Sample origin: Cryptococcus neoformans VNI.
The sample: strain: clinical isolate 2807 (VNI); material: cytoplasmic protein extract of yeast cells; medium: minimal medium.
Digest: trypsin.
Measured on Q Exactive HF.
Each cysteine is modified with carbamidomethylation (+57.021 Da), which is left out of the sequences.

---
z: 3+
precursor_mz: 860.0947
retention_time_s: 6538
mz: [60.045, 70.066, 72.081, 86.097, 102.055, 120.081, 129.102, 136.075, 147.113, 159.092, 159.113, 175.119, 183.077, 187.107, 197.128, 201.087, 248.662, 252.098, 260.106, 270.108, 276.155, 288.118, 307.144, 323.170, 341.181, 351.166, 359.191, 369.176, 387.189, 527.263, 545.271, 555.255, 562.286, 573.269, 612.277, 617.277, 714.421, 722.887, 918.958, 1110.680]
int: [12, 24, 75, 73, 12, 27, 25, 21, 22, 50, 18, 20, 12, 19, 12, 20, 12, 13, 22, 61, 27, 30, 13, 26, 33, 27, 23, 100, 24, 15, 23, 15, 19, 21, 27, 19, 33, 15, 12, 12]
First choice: EASVWGLPIM(+15.99)RPQYAVFPEDEK
Confidence: 90%
Mods: oxidation on M10
Chemical formula: C118H176N28O35S
Error: +1.9 ppm
Cleavages seen: 7 of 21
Source protein: Glucosidase II subunit alpha (CNAG_04033, J9VH90)
Protein positions: 705-726
Taxon: Cryptococcus neoformans
Stretches of unproven order: E1-A2, G6-F17, P18-D20
Fragment annotation: y(1) 147.113 | y(2) 276.155 | y(5) 617.277 | b(2) 201.087 | b(3) 288.118 | b(4) 387.189 | b(5) 573.269 | y(1)-H2O 129.102 | b(2)-H2O 183.077 | b(3)-H2O 270.108 | b(4)-H2O 369.176 | b(5)-H2O 555.255 | b(6)-H2O 612.277 | a(1) 102.055 | a(4) 359.191 | a(5) 545.271 | int SV-CO 159.113 | int SV 187.107 | immonium S 60.045 | immonium P 70.066 | immonium V 72.081 | immonium L/I 86.097 | immonium F 120.081 | immonium Y 136.075 | immonium W 159.092